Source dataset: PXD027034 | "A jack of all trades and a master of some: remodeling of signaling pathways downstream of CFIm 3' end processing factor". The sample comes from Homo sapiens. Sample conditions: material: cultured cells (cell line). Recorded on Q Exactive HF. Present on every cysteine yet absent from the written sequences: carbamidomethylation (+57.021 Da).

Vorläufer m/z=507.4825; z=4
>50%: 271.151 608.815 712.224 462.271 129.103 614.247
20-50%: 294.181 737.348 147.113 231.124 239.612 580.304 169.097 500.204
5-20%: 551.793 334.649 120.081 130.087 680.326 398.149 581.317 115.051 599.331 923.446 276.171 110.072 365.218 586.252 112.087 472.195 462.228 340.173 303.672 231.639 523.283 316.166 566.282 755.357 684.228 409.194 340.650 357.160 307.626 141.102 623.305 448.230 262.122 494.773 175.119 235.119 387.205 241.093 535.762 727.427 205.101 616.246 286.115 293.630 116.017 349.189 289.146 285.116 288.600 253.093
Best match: RNS[Phospho]CNVGGGGGGFKHPAFK
Probability: 0.99
Molecular formula: C83H128N29O27PS; Precursor error: +0.8 ppm; Share of listed intensity explained: 72%; Organism: Homo sapiens; Observed mass: 2025.901 Da
Assigned peaks: 271.151 = b2, 608.815 = y13(2+), 712.224 = b5, 462.271 = y4, 129.103 = y1-18, 614.247 = b5-98, 294.181 = y2, 147.113 = y1, 580.304 = y12(2+), 169.097 = int PA, 500.204 = b4-98, 551.793 = y11(2+), 120.081 = immonium F, 130.087 = y1-17, 115.051 = int GG, 599.331 = y5, 276.171 = y2-18, 110.072 = immonium H, 365.218 = y3, 112.087 = immonium R-17, 340.173 = b3-98, 231.639 = y4(2+), 523.283 = y10(2+), 316.166 = int PAF, 684.228 = a5, 357.160 = b6-98(2+), 307.626 = b5-98(2+), 141.102 = int PA-28, 262.122 = int GGF, 494.773 = y9(2+), 235.119 = int HP, 387.205 = y12(3+), 727.427 = y6, 205.101 = int GF, 349.189 = y10(3+)